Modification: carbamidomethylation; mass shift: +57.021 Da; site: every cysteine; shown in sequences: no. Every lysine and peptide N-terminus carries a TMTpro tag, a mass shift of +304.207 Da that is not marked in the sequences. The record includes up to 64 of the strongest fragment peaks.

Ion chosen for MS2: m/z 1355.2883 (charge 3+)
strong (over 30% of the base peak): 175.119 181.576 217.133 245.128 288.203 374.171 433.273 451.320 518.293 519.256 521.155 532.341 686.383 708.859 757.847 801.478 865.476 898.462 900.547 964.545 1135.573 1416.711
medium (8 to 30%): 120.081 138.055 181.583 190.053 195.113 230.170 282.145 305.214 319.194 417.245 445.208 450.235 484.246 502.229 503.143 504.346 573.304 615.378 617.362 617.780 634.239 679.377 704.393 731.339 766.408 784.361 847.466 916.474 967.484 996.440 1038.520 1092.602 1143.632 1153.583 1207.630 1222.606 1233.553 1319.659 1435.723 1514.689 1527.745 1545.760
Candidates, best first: {"QVM[+15.9949]SVVQDEESGLPFEAGVEPPSPAS[+79.9663]PDS[+79.9663]VTELR": 0.55, "QVM[+15.9949]SVVQDEESGLPFEAGVEPPS[+79.9663]PASPDS[+79.9663]VTELR": 0.45}
Localization is not certain.
Observed mass: 4062.843 Da
Explained peaks for the first candidate: [(898.462, "y8-98"), (865.476, "b5"), (964.545, "b6"), (433.273, "b1"), (288.203, "y2"), (532.341, "b2"), (374.171, "int(PFE)"), (757.847, "y14-98^2"), (686.383, "y6-98"), (175.119, "y1"), (245.128, "int(PF)"), (217.133, "int(PF-28)"), (518.293, "y4"), (801.478, "b5-64"), (900.547, "b6-64"), (679.377, "b3"), (305.214, "whole tag"), (766.408, "b4"), (282.145, "int(PPS)"), (504.346, "a2"), (617.362, "y5"), (996.440, "y8"), (1207.630, "b8"), (1092.602, "b7"), (120.081, "imm(F)"), (445.208, "int(PFEA)"), (502.229, "int(PFEAG)"), (1233.553, "y11-98"), (1514.689, "y14-98"), (847.466, "b5-18"), (615.378, "b3-64"), (195.113, "int(PP)"), (1143.632, "b8-64"), (417.245, "y3"), (784.361, "y6"), (450.235, "int(PPSPA)")]

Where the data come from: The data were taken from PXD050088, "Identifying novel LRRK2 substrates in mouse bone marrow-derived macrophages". Species of origin: Mus musculus. Experimental condition: material: bone marrow-derived macrophages. Protease: trypsin. MS instrument: Orbitrap Eclipse | fragmentation: HCD.